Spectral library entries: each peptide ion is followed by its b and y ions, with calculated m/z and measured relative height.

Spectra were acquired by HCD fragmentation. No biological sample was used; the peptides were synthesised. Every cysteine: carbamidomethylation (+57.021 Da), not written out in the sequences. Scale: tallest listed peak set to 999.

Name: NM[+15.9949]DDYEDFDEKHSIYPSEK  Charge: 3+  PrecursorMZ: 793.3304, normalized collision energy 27
147.113 109 y1
262.086 559 b2
276.155 36 y2
363.187 39 y3
377.113 56 b3
460.240 450 y4
480.743 134 y8 2+
492.139 142 b4
544.790 55 y9 2+
609.312 102 y10 2+
623.304 212 y5
655.203 37 b5
666.825 99 y11 2+
736.388 118 y6
740.359 306 y12 2+
797.873 254 y13 2+
821.802 33 b13 2+
823.420 202 y7
862.394 395 y14 2+
899.272 50 b7
943.926 385 y15 2+
960.479 198 y8
1001.439 422 y16 2+
1058.953 999 y17 2+
1088.573 43 y9
1217.616 52 y10

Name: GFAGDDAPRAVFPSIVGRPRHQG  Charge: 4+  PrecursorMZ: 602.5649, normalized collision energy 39
204.098 63 y2
205.097 385 b2
276.134 56 b3
341.157 237 y3
375.710 36 y6 2+
510.297 32 y9 2+
592.004 112 y16 3+
594.311 301 y5
602.339 527 y11 2+
615.683 565 y17 3+
654.026 213 y18 3+
675.873 78 y12 2+
692.368 101 y19 3+
711.375 413 y20 3+
725.407 54 y13 2+
735.054 870 y21 3+
735.387 999 b21 3+
750.412 155 y6
760.926 163 y14 2+

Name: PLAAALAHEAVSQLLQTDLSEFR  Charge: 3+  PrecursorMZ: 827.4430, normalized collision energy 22
175.119 73 y1
211.144 62 b2
282.181 35 b3
322.187 166 y2
353.218 26 b4
424.255 24 b5
451.230 135 y3
473.261 72 b10 2+
498.243 99 y8 2+
522.795 123 b11 2+
537.340 26 b6
538.262 272 y4
554.785 154 y9 2+
566.311 71 b12 2+
608.377 20 b7
611.327 59 y10 2+
630.341 564 b13 2+
651.346 137 y5
675.357 48 y11 2+
686.883 999 b14 2+
718.873 92 y12 2+
743.425 441 b15 2+
745.436 13 b8
766.373 302 y6
768.407 29 y13 2+
807.454 390 b16 2+
857.978 195 b17 2+
867.421 613 y7
874.478 17 b9
915.491 162 b18 2+
936.976 15 y16 2+
945.515 69 b10
972.033 107 b19 2+
995.479 656 y8
1015.549 57 b20 2+
1044.584 207 b11
1064.555 25 y19 2+
1080.071 37 b21 2+
1100.074 28 y20 2+
1108.563 359 y9
1131.616 41 b12
1135.592 89 y21 2+
1153.605 28 b22 2+
1221.647 74 y10
1259.674 86 b13
1349.706 19 y11
1372.758 67 b14
1436.738 29 y12
1485.842 56 b15

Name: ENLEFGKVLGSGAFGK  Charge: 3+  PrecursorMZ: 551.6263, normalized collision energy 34
147.113 125 y1
204.134 317 y2
240.134 10 y5 2+
244.093 281 b2
283.650 17 y6 2+
351.203 332 y3
357.177 69 b3
368.703 11 y8 2+
422.240 84 y4
479.261 193 y5
482.285 88 y10 2+
486.219 20 b4
510.795 167 y11 2+
544.293 18 b10 2+
566.293 193 y6
584.330 310 y12 2+
623.315 999 y7
633.288 10 b5
648.851 144 y13 2+
690.309 8 b6
705.393 104 y14 2+
736.399 596 y8
753.883 7 b15 2+
762.414 25 y15 2+
835.467 325 y9
917.473 41 b8
963.562 21 y10
1020.584 69 y11
1167.652 26 y12
1296.695 5 y13

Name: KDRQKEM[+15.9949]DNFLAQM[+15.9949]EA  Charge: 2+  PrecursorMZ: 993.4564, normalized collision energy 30
366.133 999 y3
400.230 124 b3
494.192 272 y4
565.229 360 y5
654.804 312 b10 2+
656.384 327 b5
711.346 205 b11 2+
746.864 473 b12 2+
785.426 362 b6
810.894 825 b13 2+
884.411 285 b14 2+
948.933 616 b15 2+
1047.489 357 b8
1308.600 154 b10
1421.684 278 b11

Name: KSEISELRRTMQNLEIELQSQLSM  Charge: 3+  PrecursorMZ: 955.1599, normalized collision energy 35
150.058 165 y1
237.090 359 y2
350.174 53 y3
730.388 65 b12 2+
787.409 63 b13 2+
787.420 63 b7
843.951 43 b14 2+
908.473 440 b15 2+
965.015 199 b16 2+
1029.536 999 b17 2+
1086.078 553 b18 2+
1150.107 410 b19 2+
1193.623 202 b20 2+
1257.653 241 b21 2+